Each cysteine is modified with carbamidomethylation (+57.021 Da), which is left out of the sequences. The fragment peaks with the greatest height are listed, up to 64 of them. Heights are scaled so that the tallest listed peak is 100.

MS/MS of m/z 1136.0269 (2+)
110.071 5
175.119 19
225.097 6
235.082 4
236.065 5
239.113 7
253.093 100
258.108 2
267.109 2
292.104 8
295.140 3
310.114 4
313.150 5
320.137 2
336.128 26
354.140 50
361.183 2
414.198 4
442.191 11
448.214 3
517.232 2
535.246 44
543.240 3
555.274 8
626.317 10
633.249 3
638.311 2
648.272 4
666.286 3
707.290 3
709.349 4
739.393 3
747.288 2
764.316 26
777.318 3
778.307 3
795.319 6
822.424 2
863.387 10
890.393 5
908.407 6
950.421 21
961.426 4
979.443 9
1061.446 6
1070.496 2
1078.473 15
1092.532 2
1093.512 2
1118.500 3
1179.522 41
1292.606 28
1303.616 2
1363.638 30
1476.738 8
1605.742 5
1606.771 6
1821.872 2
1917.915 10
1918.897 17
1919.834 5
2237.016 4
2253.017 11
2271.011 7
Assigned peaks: y1 +R 175.12, y3 +AD 361.18, y4 +S 448.21, y5 +S 535.25, y7 +GD 707.29, y8 +G 764.32, y9 +V 863.39, y10 +S 950.42, y11 +Q 1078.47, y12 +T 1179.52, y13 +L 1292.61, y14 +A 1363.64, y15 +L 1476.74, y19 1917.92, b2 +DH 253.09, b3 +T 354.14, b6 +PSQ 666.29, b7 +E 795.32, b8 +L 908.41, b9 +A 979.44, b10 +L 1092.53, y5-H2O 517.23, y6-NH3 633.25, y8-NH3 747.29, y11-NH3 1061.45, b2-H2O 235.08, b3-H2O 336.13, b6-H2O 648.27, b7-H2O 777.32, b7-NH3 778.31, b8-H2O 890.39, b9-H2O 961.43, b12-H2O 1303.62, a2 225.10, internal HT 239.11, internal QE 258.11, internal PSQ-H2O 295.14, internal PSQ 313.15, internal TPSQ 414.20, internal PSQE 442.19, internal PSQEL 555.27, internal PSQELA 626.32, imm. H 110.07
Candidate: DHTPSQELALTQSVGGDSSADR
Confidence: near certain, 99%
Formula: C91H147N29O39 | Precursor error: -0.8 ppm | Intensity explained: 85% | Bonds covered: 16 of 21 | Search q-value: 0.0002 | Observed mass: 2270.039 Da

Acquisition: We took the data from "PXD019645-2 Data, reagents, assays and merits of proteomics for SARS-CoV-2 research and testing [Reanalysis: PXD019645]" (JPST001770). The study provides deep-scale proteomes of cell lines used in SARS-CoV-2 research (Calu-3, Caco-2, ACE2-transfected A549 and Vero E6) and follows proteome changes in Vero E6 cells on viral infection. It also builds spectral libraries for DIA and PRM assays of SARS-CoV-2 proteins. Proteins were cut into peptides with trypsin. Measured on Orbitrap Fusion Lumos.